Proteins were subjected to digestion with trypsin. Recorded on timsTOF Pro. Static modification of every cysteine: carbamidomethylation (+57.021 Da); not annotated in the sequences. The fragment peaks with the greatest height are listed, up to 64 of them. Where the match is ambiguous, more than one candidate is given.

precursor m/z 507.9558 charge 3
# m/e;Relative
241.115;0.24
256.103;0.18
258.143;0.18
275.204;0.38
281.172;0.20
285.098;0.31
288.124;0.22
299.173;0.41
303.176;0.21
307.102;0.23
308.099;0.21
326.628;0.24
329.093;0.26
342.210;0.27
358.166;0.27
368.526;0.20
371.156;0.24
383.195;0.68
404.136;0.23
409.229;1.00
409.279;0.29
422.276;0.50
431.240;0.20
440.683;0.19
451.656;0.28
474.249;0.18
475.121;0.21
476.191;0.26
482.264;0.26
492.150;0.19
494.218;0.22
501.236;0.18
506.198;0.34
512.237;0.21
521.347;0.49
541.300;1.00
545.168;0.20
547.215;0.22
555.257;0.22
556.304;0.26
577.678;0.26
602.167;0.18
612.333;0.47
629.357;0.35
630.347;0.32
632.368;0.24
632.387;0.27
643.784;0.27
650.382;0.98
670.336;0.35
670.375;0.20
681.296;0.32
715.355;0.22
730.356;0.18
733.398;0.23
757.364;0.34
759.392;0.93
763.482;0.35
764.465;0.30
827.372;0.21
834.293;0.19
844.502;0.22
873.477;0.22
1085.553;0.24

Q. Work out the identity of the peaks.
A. 241.115 [b2-NH3]; 258.143 [b2]; 275.204 [y2]; 422.276 [y3]; 521.347 [y4]; 541.300 [b5-H2O]; 612.333 [b6-H2O]; 630.347 [b6]; 632.368 [y5-H2O]; 650.382 [y5]; 759.392 [b7]; 763.482 [y6]

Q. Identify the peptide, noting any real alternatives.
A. KELTSAELEVFKK
Confidence: 99%
Competing matches: n/a

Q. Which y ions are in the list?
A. y2, y3, y4, y5 and y6.